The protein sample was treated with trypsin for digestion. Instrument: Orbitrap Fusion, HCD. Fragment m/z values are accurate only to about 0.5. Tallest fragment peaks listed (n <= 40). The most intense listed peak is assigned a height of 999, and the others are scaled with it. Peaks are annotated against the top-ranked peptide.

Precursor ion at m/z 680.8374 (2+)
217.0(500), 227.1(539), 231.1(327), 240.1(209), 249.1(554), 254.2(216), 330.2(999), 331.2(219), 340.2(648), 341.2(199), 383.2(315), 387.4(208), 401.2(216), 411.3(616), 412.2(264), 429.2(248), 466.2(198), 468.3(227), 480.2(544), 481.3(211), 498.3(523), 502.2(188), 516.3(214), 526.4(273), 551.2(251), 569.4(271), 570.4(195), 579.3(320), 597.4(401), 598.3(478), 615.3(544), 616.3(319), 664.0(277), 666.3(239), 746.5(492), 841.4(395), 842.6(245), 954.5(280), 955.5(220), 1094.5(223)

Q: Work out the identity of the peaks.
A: 249.1: y2 +VM, 746.5: y7, 217.0: b2 +TD, 330.2: b3 +L, 429.2: b4 +V, 615.3: b6 +GE, 841.4: b8 +PE, 954.5: b9 +L, 231.1: y2-H2O, 411.3: b4-H2O, 468.3: b5-H2O, 1094.5: b11-H2O, 401.2: a4, 842.6: b8 isotope

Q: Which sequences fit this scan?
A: TDLVGEPELASVM
Probability: 99%